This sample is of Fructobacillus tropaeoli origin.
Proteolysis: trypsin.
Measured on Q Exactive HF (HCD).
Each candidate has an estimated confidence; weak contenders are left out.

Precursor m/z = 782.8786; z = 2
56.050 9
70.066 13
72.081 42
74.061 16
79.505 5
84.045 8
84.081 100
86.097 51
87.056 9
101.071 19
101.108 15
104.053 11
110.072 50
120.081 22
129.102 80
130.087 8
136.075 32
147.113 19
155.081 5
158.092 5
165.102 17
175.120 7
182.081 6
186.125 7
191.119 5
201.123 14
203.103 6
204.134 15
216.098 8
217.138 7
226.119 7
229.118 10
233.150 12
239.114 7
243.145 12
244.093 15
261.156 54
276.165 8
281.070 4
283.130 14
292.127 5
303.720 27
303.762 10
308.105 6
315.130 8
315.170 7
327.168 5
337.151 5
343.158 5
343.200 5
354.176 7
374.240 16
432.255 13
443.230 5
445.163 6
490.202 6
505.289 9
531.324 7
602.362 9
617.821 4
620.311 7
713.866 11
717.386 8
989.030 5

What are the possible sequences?
* KNEAQQVM[+15.9949]DMLGGK: 0.98

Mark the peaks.
72.081 (immonium V) | 84.045 (immonium E-H2O) | 84.081 (immonium K-NH3) | 86.097 (immonium L/I) | 87.056 (immonium N) | 101.071 (immonium Q) | 101.108 (a1) | 104.053 (immonium M) | 129.102 (y1-H2O) | 130.087 (y1-NH3) | 147.113 (y1) | 186.125 (y2-H2O) | 204.134 (y2) | 226.119 (b2-NH3) | 243.145 (b2) | 261.156 (y3) | 315.130 (int. NEA) | 354.176 (b3-H2O) | 374.240 (y4) | 443.230 (b4) | 620.311 (y6)

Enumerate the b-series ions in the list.
b2 and b4.

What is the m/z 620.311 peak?
The ion y6 gives the peak at m/z 620.311; it corresponds to the last 6 residues (DMLGGK), charge 1+.